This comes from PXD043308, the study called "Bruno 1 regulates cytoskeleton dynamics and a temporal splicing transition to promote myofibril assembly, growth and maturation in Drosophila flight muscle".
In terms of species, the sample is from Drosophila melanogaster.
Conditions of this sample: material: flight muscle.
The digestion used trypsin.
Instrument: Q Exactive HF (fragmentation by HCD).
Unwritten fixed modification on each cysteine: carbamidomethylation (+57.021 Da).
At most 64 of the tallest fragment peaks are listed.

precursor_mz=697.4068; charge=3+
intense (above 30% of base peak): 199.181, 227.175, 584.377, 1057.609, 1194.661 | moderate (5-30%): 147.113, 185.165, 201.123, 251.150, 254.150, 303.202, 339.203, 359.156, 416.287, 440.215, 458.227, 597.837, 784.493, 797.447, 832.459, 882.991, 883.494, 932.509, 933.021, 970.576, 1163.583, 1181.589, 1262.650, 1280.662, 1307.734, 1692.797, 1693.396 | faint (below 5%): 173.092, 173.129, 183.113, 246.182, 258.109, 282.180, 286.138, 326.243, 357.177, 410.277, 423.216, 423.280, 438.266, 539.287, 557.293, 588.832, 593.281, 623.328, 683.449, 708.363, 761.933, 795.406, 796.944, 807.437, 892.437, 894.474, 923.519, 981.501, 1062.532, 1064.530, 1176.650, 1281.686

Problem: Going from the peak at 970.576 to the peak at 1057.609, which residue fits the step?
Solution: Here the gap is 87.033, a match for serine (S) with its residue mass of 87.032.

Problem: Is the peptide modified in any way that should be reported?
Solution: No, there is none to report.

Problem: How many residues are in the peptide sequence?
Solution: Peptide length = 20 residues.

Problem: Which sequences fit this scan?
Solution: ILVTAADVIHSWTVPALGVK
Confidence in the match: high

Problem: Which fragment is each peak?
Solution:
y1 147.113
y2 246.182
y3 303.202
y4 416.287
y6 584.377
y7 683.449
y8 784.493
y9 970.576
y10 1057.609
y11 1194.661
y11^2 597.837
y12 1307.734
y15^2 796.944
y16^2 832.459
y17^2 882.991
y18^2 932.509
b2 227.175
b3 326.243
y11-H2O 1176.650
y11-H2O^2 588.832
y18-H2O^2 923.519
a2 199.181
internal TA 173.092
internal VT-CO 173.129
internal VT-H2O 183.113
internal VT 201.123
internal IH 251.150
internal AAD 258.109
internal PAL 282.180
internal ADV 286.138
internal PALG 339.203
internal AADV 357.177
internal TAAD 359.156
y17^2 isotope 883.494

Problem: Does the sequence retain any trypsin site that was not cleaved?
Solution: There are none.

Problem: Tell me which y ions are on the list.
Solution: y1, y2, y3, y4, y6, y7, y8, y9, y10, y11, y12, y15, y16, y17 and y18.